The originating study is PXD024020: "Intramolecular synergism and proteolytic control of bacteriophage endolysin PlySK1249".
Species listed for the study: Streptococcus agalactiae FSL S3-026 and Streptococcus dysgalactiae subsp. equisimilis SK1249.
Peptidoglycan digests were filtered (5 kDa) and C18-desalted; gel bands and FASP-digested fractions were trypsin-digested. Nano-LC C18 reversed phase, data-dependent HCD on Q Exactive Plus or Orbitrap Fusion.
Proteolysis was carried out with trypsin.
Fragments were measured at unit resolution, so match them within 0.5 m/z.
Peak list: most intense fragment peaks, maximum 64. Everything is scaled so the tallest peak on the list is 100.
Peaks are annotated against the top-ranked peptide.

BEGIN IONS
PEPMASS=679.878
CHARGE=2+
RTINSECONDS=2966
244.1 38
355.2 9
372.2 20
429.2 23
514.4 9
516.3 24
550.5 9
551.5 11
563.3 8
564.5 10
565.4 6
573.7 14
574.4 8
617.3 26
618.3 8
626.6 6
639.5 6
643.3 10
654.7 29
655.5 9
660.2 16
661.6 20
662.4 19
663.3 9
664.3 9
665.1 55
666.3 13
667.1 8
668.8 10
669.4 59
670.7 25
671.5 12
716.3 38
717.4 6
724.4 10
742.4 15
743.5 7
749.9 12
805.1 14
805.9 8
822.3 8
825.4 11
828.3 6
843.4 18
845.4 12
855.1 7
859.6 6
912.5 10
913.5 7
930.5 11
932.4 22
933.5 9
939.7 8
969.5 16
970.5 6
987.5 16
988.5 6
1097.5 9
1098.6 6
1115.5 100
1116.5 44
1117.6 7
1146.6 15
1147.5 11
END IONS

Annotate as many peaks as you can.
244.1 is y2 | 355.2 is y3-NH3 | 372.2 is y3 | 429.2 is y4 | 514.4 is b5 or y10-H2O++ | 516.3 is y5 | 573.7 is y11++ | 617.3 is y6 | 618.3 is y6 isotope | 643.3 is b6 | 670.7 is precursor-H2O++ | 716.3 is y7 | 717.4 is y7 isotope | 724.4 is b7-H2O | 742.4 is b7 | 743.5 is b7 isotope | 825.4 is b8-H2O | 828.3 is y8-NH3 | 843.4 is b8 | 845.4 is y8 | 912.5 is b9-H2O | 930.5 is b9 | 932.4 is y9 | 933.5 is y9 isotope | 969.5 is b10-H2O | 987.5 is b10 | 988.5 is b10 isotope | 1097.5 is b11-H2O | 1115.5 is b11 | 1116.5 is b11 isotope | 1146.6 is y11 | 1147.5 is y11 isotope

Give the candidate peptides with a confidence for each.
LVTLSEVTSGQPK [0.99]